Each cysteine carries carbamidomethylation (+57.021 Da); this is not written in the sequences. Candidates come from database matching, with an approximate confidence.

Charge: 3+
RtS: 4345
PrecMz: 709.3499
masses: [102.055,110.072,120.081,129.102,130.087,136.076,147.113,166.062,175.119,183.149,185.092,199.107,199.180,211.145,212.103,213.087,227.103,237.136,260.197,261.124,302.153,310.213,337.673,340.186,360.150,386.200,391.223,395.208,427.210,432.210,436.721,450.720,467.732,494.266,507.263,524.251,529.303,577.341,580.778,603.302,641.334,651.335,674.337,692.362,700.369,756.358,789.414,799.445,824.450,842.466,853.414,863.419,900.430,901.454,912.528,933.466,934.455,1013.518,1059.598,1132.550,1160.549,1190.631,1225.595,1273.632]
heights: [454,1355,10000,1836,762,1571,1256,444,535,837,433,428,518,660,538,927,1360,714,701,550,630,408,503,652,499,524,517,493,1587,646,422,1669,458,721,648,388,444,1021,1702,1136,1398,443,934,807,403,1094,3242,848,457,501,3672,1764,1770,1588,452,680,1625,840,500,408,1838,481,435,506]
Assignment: [+42.0106]-AFPHRPDAPELPDFSM[+15.9949]LK (99%)
Molecular formula: C97H144N24O28S
Error: -1.1 ppm
Share of listed intensity explained: 71%
Bond coverage: 11 of 17
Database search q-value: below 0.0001
Species: Homo sapiens
Interpreted peaks: 102.055 is immonium E, 110.072 is immonium H, 120.081 is immonium F, 129.102 is y1-18, 130.087 is y1-17, 147.113 is y1, 183.149 is int(LP-28), 185.092 is int(PD-28), 199.107 is int(PE-28), 211.145 is int(LP), 213.087 is int(PD), 227.103 is int(PE), 260.197 is y2, 261.124 is b2, 340.186 is int(PEL), 391.223 is int(PHR), 395.208 is y7-64^2, 427.210 is y7^2, 432.210 is b7^2, 467.732 is b8^2, 494.266 is y4, 580.778 is b10^2, 603.302 is int(PHRPD), 641.334 is y5, 651.335 is b5, 674.337 is int(PHRPDA), 692.362 is y6-64, 756.358 is y6, 789.414 is y7-64, 853.414 is y7, 863.419 is b7, 933.466 is y16^2, 934.455 is b8, 1132.550 is a10, 1160.549 is b10, 1273.632 is b11

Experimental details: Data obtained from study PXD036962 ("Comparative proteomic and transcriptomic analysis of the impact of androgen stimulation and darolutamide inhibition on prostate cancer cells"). organism=Homo sapiens. Proteins were digested with trypsin. The mass spectrometer used was Q Exactive Plus, with HCD as the fragmentation method.